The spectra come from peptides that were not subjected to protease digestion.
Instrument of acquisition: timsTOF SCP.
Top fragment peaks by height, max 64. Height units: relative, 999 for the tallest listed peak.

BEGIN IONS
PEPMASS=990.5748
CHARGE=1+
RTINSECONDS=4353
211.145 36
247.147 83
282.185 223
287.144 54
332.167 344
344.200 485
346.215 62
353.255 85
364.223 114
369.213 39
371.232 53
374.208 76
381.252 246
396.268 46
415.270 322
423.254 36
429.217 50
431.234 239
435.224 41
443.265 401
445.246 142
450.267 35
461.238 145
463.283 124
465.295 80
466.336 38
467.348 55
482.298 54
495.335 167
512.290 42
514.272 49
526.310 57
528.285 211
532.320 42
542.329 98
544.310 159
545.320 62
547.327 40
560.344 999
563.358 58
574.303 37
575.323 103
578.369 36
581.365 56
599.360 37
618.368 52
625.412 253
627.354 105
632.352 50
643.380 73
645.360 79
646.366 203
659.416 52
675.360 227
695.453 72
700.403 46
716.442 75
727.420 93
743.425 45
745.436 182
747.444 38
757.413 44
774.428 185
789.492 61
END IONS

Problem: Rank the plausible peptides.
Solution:
* SLMVPVFVV (0.99)

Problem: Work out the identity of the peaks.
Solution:
364.223 → y3
463.283 → y4
560.344 → y5
659.416 → y6
332.167 → b3
431.234 → b4
528.285 → b5
627.354 → b6
774.428 → b7
346.215 → y3-H2O
599.360 → a6
344.200 → int LMV
443.265 → int VPVF

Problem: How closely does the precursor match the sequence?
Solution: m/z (calc) = 990.5693; error = +5.6 ppm.

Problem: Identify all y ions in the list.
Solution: y3, y4, y5 and y6.

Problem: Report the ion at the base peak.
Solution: The ion at m/z 560.344 is y5, corresponding to the last 5 residues (PVFVV), charge 1+.

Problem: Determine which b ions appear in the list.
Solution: b3, b4, b5, b6 and b7.